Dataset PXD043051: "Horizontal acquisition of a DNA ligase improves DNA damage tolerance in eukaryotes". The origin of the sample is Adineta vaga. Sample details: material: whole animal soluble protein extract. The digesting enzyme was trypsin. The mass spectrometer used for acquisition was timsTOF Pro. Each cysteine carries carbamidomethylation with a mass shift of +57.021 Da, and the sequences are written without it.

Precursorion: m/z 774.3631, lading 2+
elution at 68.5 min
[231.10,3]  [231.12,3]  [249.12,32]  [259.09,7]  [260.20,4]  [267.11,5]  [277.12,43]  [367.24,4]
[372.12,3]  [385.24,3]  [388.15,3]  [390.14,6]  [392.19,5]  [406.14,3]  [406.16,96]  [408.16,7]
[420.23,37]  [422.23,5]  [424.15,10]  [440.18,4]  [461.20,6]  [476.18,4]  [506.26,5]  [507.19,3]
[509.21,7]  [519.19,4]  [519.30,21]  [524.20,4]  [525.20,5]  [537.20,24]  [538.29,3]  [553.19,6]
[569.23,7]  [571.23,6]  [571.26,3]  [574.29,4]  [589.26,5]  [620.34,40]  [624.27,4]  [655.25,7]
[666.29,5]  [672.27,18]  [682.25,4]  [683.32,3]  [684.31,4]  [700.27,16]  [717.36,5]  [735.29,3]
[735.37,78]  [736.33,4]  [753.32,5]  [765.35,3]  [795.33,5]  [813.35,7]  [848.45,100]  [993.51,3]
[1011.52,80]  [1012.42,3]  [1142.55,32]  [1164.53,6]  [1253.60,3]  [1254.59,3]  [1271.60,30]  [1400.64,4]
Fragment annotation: 260.20 y(2) | 420.23 y(3) | 519.30 y(4) | 620.34 y(5) | 735.37 y(6) | 848.45 y(7) | 1011.52 y(8) | 506.26 y(8)²⁺ | 1142.55 y(9) | 1271.60 y(10) | 1400.64 y(11) | 277.12 b(2) | 406.16 b(3) | 537.20 b(4) | 700.27 b(5) | 813.35 b(6) | 717.36 y(6)-H2O | 993.51 y(8)-H2O | 1253.60 y(10)-H2O | 388.15 b(3)-H2O | 519.19 b(4)-H2O | 682.25 b(5)-H2O | 795.33 b(6)-H2O | 249.12 a(2) | 509.21 a(4) | 672.27 a(5) | 765.35 parent-H2O²⁺ | 231.10 int EE-CO | 259.09 int EE | 406.14 int EMY-H2O | 424.15 int EMY | 476.18 int DTVC | 553.19 int EEMY | 1254.59 y(10)-H2O+i
Likeliest peptide: FEEMYLDTVCLK (99%)
Formula: C69H106N14O22S2
Monoisotopic mass: 1546.7048 Da
Error: +4.5 ppm
Matched intensity: 84%
Cleavages seen: 10 of 11